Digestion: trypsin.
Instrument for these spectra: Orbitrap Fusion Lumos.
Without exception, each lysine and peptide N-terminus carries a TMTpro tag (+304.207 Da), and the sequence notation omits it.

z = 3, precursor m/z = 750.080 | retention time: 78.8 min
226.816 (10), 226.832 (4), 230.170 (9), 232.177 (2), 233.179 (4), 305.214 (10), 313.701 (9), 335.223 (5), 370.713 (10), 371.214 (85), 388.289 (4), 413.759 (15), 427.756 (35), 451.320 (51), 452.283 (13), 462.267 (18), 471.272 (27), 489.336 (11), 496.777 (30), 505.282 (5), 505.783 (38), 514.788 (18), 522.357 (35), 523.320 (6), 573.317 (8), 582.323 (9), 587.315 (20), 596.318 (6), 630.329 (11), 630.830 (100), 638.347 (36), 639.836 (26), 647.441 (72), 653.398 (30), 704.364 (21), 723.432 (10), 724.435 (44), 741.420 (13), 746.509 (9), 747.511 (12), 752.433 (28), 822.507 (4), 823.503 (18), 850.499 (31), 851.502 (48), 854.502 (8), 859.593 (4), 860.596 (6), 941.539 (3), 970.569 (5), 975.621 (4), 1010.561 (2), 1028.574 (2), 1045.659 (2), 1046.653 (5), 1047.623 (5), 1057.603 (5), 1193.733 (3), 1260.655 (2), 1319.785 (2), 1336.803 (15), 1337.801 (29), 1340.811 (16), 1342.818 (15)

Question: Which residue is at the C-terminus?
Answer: The residue is lysine (K).

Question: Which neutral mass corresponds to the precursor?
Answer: First m/z − 1.00728, then × 3: 2247.218 Da.

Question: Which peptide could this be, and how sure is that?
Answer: IAHDISSYSFVAMAK
Chance of being right: 99%

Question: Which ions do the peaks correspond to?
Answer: 305.21 (whole tag), 313.70 (b3^2+), 371.21 (b4^2+), 427.76 (b5^2+), 451.32 (y1), 462.27 (b6-H2O^2+), 471.27 (b6^2+), 489.34 (b2), 505.78 (b7-H2O^2+), 514.79 (b7^2+), 522.36 (y2), 587.32 (b8-H2O^2+), 596.32 (b8^2+), 630.83 (b9-H2O^2+), 639.84 (b9^2+), 653.40 (y3), 704.36 (b10-H2O^2+), 724.44 (y4), 741.42 (b4), 823.50 (y5), 854.50 (b5), 941.54 (b6), 970.57 (y6), 1010.56 (b7-H2O), 1028.57 (b7), 1057.60 (y7), 1260.66 (b9-H2O)
Likely co-fragmented peptide: FADIVPVK/2 at m/z 748.97, with 523.32 (b2), 638.35 (b3), 647.44 (y3), 746.51 (y4), 850.50 (b5), 859.59 (y5), 1045.66 (y7)